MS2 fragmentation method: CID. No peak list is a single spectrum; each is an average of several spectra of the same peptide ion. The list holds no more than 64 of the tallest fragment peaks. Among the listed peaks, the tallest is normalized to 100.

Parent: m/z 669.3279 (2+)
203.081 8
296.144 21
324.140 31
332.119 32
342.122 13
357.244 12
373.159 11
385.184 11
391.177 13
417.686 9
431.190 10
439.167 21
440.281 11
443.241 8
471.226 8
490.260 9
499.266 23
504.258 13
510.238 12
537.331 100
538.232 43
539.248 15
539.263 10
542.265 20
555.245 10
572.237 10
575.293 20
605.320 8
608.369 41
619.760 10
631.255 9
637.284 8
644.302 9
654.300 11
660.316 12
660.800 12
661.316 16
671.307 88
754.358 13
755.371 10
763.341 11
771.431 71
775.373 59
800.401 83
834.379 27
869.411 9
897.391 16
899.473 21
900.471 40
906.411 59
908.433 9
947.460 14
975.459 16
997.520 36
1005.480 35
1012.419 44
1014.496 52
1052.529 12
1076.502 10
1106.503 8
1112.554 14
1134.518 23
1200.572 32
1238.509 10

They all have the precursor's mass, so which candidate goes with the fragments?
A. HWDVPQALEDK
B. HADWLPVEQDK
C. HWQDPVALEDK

Select A (HWDVPQALEDK). Matching b and y ions: 15 for A, 4 for B and 12 for C.

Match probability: 0.99
Peak assignments: 296.144 is a2; 324.140 is b2; 391.177 is y3; 417.686 is b7^2; 439.167 is b3; 504.258 is y4; 510.238 is a4; 538.232 is b4; 575.293 is y5; 654.300 is PQALED internal; 660.316 is p-18^2; 660.800 is p-17^2; 763.341 is b6; 800.401 is y7; 834.379 is b7; 899.473 is y8; 947.460 is b8; 1014.496 is y9; 1076.502 is b9; 1200.572 is y10